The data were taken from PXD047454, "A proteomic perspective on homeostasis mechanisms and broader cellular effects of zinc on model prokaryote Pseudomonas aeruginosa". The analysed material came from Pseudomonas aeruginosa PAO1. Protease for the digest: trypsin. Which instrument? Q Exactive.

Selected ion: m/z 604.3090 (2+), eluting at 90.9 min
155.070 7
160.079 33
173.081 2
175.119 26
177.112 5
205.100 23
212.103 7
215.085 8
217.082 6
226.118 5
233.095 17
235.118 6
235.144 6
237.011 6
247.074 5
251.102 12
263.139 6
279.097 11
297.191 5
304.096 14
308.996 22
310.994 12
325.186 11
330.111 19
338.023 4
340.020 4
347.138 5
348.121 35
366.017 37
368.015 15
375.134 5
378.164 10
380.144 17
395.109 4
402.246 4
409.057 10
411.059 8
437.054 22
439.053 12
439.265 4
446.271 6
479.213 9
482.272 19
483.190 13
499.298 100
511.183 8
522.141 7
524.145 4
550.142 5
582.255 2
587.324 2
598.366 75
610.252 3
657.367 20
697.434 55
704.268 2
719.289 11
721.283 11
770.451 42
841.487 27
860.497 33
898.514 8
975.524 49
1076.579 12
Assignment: MTDYVVPAGVR
P(correct): 99%
Formula: C53H86N14O16S
Monoisotopic mass: 1206.6067 Da
Precursor error: -2.7 ppm
Explained intensity: 60%
Bond coverage: 8 of 10
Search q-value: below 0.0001
Protein: 2,3,4,5-tetrahydropyridine-2,6-dicarboxylate N-succinyltransferase (dapD, G3XD76)
Residues: 173-183
Precursor neutral mass: 1206.603 Da
Residues whose order the peaks leave open: A8-V10
Labelled peaks:
175.12  y1
205.10  a2
215.09  b2-H2O
217.08  int(TD)
226.12  int(PAG)
233.10  b2
235.14  int(YV-CO)
251.10  int(DY-CO)
263.14  int(YV)
279.10  int(DY)
325.19  int(VPAG)
330.11  b3-H2O
348.12  b3
378.16  int(DYV)
380.14  int(TDY)
402.25  y4
479.21  int(TDYV)
482.27  y5-NH3
483.19  a4
499.30  y5
511.18  b4
582.26  a5
598.37  y6
610.25  b5
697.43  y7
860.50  y8
975.52  y9
1076.58  y10